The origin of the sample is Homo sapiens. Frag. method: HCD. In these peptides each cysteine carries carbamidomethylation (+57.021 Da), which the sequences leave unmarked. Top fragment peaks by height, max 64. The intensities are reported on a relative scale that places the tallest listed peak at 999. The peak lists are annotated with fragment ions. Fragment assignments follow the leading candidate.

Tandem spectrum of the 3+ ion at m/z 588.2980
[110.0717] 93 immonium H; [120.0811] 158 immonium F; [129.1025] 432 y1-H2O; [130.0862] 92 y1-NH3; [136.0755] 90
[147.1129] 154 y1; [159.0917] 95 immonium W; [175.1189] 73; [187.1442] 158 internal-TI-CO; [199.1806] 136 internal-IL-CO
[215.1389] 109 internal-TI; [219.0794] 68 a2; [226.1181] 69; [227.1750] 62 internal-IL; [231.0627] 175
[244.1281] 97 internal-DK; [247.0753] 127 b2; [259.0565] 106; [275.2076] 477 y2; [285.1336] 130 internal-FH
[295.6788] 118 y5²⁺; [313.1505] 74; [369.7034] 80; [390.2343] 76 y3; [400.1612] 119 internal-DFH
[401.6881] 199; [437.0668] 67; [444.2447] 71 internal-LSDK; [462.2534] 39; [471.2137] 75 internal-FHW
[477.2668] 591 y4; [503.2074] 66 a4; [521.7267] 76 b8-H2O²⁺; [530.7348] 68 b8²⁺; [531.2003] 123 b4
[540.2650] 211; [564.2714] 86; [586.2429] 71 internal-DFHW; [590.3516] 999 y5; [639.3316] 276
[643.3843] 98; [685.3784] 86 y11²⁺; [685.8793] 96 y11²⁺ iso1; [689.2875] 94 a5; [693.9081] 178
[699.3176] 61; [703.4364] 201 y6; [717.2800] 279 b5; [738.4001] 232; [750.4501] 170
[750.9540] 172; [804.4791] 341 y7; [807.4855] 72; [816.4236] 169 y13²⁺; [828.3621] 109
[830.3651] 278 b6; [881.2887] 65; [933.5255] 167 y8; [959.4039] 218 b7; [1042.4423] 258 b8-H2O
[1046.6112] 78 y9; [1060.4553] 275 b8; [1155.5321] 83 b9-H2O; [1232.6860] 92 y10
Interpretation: MDFHWIETILSDKK
Estimated confidence: confident
Modifications: none; Formula: C81H123N19O23S; Mass error: -2.2 ppm; Explained intensity: 74%; Bonds covered: 13 of 13; Source protein: CMP-N-acetylneuraminate-beta-galactosamide-alpha-2,3-sialyltransferase 4 (ST3GAL4, Q11206); Position in protein: 195-208; Protein's organism: Homo sapiens; Measured neutral mass: 1761.872 Da; Order not shown by the fragments: none